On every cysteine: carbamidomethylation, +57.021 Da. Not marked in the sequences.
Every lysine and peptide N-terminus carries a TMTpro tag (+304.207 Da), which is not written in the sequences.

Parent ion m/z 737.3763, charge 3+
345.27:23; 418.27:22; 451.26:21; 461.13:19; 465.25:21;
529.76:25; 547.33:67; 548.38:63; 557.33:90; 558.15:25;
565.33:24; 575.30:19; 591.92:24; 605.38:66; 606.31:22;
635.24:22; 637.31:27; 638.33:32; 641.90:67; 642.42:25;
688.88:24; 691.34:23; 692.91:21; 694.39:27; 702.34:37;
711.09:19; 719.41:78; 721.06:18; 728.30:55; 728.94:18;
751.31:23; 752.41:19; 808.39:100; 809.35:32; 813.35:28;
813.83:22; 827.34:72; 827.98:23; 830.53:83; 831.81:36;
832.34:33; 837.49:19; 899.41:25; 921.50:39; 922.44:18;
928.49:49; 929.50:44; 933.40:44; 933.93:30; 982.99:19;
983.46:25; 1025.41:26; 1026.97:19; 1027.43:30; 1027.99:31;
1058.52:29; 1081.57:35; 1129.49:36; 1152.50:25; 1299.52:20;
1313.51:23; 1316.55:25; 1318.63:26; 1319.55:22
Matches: {"IEPGEVEACLGGHPDVAR": "99%"}
Calculated mass: 2209.1122 Da
Precursor mass error: -2.3 ppm
Explained intensity: 44%
Bonds covered: 12 of 17
Protein: Siderophore biosynthesis non-ribosomal peptide synthetase modules, Bacillibactin synthetase component F (KY5_0657c, A0A291Q2F5)
Protein's organism: Streptomyces formicae
Ion assignments: y3 (345.27), b1 (418.27), y9^2+ or y13^3+ (461.13), b2 (547.33), y5 (557.33), y5 M+1 (558.15), y13^2+ (691.34), b10-H2O^2+ (692.91), y6 (694.39), b10^2+ (702.34), y7 (751.31), y8 (808.39), y8 M+1 (809.35), b13^2+ (827.34), b5 (830.53), y16^2+ (832.34), y9 (921.50), y9 M+1 (922.44), b15^2+ (933.40), b16^2+ (983.46), b7 (1058.52), y10 (1081.57), b8 (1129.49), y11 (1152.50)

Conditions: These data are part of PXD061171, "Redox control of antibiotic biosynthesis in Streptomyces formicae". Sample: Streptomyces formicae. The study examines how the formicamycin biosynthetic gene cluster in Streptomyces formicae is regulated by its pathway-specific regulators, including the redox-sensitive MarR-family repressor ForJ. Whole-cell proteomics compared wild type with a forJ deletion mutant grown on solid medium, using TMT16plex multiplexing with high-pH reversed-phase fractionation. Recorded for this sample: material: whole-cell biomass; medium: SFM agar; time: 5 days growth. Proteins were proteolysed with trypsin. Which instrument and fragmentation? Orbitrap Eclipse and CID. Expect fragment mass errors of up to 0.5 m/z.